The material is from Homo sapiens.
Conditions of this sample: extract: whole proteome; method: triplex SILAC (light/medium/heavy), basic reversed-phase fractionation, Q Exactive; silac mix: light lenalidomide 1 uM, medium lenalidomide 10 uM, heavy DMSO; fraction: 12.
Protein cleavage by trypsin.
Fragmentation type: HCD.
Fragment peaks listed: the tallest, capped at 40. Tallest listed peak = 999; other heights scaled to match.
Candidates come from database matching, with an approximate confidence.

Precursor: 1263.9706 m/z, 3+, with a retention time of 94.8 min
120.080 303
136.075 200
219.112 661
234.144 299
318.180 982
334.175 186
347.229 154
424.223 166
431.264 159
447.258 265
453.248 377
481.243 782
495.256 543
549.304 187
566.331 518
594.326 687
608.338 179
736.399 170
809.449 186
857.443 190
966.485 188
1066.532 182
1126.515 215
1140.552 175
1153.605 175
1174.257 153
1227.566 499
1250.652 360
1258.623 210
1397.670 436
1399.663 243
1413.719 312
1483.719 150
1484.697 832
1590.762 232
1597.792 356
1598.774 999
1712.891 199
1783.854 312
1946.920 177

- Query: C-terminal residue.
  The residue is lysine (K).

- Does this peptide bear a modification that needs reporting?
  Yes, report carbamidomethylation on C14 and carbamidomethylation on C25.

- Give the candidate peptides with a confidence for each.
  1. FAVYLPPKAETGKC(cam)PALYWLSGLTC(cam)TEQNFISK: 99%

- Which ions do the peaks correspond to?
  y28^2 = 1598.774, b3 = 318.180, y13 = 1484.697, b4 = 481.243, b5 = 594.326, b2 = 219.112, a5 = 566.331, y10 = 1227.566, y12 = 1397.670, a4 = 453.248, y14 = 1597.792, y15 = 1783.854, F immonium = 120.080, y2 = 234.144, AVYL internal = 447.258, y9 = 1126.515, y21^2 = 1258.623, Y immonium = 136.075, b16-H2O = 1712.891, b16-NH3^2 = 857.443, y8 = 966.485, AVY internal = 334.175, y5 = 608.338, y16 = 1946.920, b20^2 = 1153.605, y6 = 736.399, y7-H2O^2 = 424.223, y3 = 347.229

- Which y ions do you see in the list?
  y2, y3, y5, y6, y8, y9, y10, y12, y13, y14, y15, y16, y21 and y28.